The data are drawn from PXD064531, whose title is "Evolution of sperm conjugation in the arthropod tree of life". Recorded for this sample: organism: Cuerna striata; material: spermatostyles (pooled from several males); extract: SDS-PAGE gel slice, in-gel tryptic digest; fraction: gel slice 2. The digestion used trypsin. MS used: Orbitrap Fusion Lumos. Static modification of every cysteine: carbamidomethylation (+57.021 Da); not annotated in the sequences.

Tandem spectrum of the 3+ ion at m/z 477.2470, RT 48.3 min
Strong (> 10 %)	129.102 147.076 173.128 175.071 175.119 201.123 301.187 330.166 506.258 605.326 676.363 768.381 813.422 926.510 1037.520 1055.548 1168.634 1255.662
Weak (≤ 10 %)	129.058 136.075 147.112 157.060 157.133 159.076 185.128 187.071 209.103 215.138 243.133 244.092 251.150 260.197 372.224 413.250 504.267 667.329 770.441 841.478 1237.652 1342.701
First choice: SSSLELHAVTTER
Posterior probability: 99%
Modified residues: none | Elemental formula: C59H100N18O23 | Mass error: -1.2 ppm | Bonds covered: 10 of 12 | Protein match: MYCBP-associated protein (g.16695, A0A1B6H4M9) | Neutral mass: 1428.719 Da | Stretches of unproven order: T10-E12
Fragment assignments:
175.119,y1
506.258,y4
605.326,y5
676.363,y6
813.422,y7
926.510,y8
1055.548,y9
1168.634,y10
1255.662,y11
1342.701,y12
175.071,b2
1237.652,y11-H2O
157.060,b2-H2O
244.092,b3-H2O
504.267,b10-H2O^2
147.076,a2
173.128,int(SL-CO)
201.123,int(SL)
209.103,int(HA)
215.138,int(LE-CO)
243.133,int(LE)
251.150,int(LH)
330.166,int(SLE)